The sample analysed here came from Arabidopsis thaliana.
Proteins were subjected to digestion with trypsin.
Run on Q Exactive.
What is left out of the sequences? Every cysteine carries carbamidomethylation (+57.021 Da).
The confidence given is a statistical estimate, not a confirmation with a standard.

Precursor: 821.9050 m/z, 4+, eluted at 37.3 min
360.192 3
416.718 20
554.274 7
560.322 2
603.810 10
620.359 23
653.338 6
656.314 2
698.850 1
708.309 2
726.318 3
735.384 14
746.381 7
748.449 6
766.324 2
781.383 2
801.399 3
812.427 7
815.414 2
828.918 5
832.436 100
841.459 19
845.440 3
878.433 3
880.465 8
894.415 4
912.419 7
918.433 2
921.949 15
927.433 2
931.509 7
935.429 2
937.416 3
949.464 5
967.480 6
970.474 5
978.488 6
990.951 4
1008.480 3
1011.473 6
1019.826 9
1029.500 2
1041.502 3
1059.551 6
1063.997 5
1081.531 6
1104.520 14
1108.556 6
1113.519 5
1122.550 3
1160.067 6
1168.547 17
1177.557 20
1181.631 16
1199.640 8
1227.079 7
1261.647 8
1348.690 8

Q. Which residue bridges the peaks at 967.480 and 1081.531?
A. That is a gap of 114.051, so it matches asparagine (N) (residue mass 114.043).

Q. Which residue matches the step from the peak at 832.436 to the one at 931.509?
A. A difference of 99.073 is observed; it matches valine (V), residue mass 99.068.

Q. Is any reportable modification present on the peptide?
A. Yes. Modification(s): oxidation on M11.

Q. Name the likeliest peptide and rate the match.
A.
* AGVFYDKVSNM(ox)TIWGNHSTTQVPDFLNAR: 99%

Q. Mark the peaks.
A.
- y7++, 416.718
- y5, 620.359
- b12-H2O++, 656.314
- y6, 735.384
- b7, 781.383
- y7-NH3, 815.414
- y15++, 828.918
- y7, 832.436
- b8, 880.465
- y16++, 921.949
- y8, 931.509
- b9-H2O, 949.464
- b9, 967.480
- y17++, 978.488
- y26+++, 1019.826
- y9, 1059.551
- b10, 1081.531
- b20-H2O++, 1104.520
- b20++, 1113.519
- b21-H2O++, 1168.547
- b21++, 1177.557
- b22++, 1227.079
- y11, 1261.647
- y12, 1348.690

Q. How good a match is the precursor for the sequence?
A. Calc. m/z 821.9003, error +5.7 ppm.

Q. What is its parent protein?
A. Malate dehydrogenase [NADP], chloroplastic (At5g58330, Q8H1E2), residues 266 to 294; number of other genes with the same peptide: 2.

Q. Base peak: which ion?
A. The peak at m/z 832.436 belongs to y7, i.e. the last 7 residues (PDFLNAR), charge 1+.

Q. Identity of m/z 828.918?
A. The ion y15++ accounts for m/z 828.918: the last 15 residues (GNHSTTQVPDFLNAR), charge 2+.